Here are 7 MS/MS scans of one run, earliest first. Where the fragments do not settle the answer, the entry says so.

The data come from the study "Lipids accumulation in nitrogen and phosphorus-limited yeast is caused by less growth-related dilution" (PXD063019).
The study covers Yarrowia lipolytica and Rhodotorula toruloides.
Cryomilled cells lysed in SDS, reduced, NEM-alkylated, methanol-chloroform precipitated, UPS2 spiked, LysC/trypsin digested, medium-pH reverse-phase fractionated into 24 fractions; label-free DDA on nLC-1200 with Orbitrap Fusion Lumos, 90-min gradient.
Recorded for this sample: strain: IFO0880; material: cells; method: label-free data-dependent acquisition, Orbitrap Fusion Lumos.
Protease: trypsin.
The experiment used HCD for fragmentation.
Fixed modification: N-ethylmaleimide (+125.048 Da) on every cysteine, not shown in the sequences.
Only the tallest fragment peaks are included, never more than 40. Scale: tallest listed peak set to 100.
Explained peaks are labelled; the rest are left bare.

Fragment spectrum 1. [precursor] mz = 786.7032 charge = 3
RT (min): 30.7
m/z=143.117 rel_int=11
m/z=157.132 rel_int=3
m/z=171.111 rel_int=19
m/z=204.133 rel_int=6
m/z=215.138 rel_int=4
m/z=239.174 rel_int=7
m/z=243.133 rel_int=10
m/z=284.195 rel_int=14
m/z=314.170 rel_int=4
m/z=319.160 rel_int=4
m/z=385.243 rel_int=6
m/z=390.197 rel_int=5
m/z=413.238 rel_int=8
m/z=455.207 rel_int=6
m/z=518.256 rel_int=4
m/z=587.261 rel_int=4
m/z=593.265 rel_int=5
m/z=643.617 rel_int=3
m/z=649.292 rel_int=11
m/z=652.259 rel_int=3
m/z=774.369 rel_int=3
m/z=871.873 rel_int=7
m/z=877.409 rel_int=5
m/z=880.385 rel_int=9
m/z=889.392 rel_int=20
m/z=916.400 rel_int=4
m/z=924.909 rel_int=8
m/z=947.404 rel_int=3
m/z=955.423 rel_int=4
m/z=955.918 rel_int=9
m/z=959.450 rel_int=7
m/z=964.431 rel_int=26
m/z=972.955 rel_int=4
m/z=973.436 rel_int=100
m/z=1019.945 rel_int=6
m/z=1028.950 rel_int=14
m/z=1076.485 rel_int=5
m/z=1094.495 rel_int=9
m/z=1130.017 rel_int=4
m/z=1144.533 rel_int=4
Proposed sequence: none found

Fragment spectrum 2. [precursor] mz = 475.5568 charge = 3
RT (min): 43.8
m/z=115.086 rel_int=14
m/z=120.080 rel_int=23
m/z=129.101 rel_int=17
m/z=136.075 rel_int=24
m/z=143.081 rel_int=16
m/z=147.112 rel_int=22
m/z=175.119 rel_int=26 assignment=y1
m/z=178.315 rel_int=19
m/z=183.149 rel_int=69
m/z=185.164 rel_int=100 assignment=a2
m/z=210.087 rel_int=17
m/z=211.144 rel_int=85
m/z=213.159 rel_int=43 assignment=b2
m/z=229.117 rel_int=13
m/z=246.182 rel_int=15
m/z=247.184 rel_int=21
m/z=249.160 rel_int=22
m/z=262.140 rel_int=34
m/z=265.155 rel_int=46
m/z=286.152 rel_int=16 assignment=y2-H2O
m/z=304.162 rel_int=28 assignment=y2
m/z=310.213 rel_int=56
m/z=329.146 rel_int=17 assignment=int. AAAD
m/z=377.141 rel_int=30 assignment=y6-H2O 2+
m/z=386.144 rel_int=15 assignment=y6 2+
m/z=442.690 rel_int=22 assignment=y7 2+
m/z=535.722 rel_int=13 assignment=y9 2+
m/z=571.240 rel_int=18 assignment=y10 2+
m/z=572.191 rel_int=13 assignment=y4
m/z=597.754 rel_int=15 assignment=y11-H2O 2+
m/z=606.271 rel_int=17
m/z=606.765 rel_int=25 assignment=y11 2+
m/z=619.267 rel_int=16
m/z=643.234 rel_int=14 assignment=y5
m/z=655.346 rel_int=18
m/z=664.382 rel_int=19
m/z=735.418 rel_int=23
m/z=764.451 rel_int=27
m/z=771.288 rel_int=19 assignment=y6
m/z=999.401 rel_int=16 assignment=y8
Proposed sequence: VLAAADIQADEER with an aluminium ion in place of three protons (+23.958 Da) (unlocalised)
How sure: 90%

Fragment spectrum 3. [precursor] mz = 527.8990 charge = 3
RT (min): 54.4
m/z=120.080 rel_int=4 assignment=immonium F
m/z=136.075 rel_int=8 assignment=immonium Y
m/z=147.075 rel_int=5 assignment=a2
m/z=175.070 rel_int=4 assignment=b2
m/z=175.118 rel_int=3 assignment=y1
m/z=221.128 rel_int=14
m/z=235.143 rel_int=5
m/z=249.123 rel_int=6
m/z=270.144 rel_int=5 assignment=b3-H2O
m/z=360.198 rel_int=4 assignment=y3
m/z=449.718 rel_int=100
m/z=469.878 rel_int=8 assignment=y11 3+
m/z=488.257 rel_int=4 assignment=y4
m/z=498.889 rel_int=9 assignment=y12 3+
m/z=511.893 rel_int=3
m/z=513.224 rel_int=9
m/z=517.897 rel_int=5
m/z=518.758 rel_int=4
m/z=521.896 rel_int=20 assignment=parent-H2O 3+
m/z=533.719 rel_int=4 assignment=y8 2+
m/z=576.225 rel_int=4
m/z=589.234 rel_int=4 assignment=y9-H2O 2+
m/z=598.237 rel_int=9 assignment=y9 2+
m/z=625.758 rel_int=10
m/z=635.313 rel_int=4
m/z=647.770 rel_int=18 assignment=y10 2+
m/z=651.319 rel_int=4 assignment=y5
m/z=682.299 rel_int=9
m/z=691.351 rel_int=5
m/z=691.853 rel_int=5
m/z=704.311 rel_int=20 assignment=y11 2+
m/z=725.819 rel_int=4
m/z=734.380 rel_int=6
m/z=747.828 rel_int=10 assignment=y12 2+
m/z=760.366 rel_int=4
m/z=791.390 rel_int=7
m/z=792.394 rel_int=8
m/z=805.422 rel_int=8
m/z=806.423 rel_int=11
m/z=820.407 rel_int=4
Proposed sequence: SSLVEETFYQGQR with a calcium ion in place of two protons (+37.947 Da) (unlocalised)
How sure: 90%

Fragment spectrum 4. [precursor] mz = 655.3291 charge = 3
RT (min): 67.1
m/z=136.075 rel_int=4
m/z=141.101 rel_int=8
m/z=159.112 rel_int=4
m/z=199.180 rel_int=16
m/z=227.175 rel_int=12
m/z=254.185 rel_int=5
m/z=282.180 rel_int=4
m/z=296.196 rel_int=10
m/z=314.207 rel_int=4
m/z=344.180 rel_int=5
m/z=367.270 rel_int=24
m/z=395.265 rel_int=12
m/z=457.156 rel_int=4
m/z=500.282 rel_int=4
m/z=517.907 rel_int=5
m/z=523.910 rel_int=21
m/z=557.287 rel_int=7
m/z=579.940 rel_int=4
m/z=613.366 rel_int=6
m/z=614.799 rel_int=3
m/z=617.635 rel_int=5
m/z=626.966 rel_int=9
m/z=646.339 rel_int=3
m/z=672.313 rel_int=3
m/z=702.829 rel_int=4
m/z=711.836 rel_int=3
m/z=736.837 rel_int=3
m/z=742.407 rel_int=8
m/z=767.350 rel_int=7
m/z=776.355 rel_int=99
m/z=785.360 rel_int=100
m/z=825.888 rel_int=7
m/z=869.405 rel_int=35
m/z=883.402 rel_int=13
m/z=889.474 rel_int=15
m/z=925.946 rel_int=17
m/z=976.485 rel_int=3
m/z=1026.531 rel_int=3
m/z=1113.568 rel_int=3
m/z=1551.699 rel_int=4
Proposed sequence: no reliable match

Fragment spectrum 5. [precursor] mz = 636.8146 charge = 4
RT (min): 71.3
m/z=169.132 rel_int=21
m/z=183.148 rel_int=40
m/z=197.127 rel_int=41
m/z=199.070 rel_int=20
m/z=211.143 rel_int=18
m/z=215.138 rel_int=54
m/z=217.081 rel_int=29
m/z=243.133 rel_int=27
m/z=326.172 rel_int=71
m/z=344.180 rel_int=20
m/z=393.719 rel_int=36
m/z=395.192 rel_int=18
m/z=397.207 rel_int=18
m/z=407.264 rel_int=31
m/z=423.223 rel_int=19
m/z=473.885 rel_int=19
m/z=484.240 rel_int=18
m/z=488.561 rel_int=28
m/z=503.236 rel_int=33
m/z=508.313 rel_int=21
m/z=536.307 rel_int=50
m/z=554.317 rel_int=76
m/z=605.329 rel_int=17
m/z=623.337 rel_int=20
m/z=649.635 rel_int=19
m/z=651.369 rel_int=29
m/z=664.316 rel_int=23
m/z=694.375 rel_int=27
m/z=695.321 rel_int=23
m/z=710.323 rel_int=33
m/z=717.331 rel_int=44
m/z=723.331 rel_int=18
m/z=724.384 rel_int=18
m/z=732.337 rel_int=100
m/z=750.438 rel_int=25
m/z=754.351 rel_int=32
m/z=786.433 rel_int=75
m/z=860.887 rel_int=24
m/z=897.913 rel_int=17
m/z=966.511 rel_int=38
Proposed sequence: unidentified

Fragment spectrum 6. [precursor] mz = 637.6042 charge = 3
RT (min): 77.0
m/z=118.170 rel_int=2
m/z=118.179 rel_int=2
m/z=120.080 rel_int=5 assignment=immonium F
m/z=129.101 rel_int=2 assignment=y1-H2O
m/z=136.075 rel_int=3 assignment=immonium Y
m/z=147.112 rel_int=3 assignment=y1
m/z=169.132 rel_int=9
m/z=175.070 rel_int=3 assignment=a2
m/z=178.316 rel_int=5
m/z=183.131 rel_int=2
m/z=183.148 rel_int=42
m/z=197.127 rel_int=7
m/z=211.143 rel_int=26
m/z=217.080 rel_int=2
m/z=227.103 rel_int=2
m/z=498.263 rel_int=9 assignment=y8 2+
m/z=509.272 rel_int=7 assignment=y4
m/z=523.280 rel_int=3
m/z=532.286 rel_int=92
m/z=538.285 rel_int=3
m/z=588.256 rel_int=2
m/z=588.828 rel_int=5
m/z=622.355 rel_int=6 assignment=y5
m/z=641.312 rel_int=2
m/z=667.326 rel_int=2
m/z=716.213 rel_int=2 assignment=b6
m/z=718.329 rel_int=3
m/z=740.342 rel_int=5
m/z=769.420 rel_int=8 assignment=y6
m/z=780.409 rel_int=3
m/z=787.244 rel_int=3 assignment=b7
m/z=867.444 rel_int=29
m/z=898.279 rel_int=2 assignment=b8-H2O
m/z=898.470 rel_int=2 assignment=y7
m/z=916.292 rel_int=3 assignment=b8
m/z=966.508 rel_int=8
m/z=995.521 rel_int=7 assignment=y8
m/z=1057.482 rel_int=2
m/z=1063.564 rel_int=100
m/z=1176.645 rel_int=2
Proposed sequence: DSNDPYAEPEFLTNFK plus an aluminium ion in place of three protons (+23.958 Da), site not determined
How sure: 40%

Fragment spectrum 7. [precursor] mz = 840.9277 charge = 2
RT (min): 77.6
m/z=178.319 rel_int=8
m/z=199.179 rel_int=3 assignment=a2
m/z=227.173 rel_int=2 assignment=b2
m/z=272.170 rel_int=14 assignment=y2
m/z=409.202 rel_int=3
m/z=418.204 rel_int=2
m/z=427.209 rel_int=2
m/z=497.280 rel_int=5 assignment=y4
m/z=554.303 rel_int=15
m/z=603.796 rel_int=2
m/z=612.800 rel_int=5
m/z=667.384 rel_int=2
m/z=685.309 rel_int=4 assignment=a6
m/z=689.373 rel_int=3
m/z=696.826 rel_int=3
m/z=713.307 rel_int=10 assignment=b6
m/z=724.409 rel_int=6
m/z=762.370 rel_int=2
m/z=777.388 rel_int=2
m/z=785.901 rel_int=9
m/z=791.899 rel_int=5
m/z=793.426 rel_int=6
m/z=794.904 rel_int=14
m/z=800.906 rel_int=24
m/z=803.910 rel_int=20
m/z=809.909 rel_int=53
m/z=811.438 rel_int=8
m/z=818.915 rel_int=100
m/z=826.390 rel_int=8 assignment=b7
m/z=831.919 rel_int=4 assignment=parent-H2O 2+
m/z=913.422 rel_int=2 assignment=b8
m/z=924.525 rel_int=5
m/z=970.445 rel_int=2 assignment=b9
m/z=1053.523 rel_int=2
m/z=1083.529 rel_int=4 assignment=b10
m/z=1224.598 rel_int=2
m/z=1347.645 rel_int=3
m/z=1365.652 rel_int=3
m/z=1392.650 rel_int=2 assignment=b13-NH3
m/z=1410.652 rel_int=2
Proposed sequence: LLGEFELSGITPQPR plus an aluminium ion in place of three protons (+23.958 Da), site not determined
How sure: 90%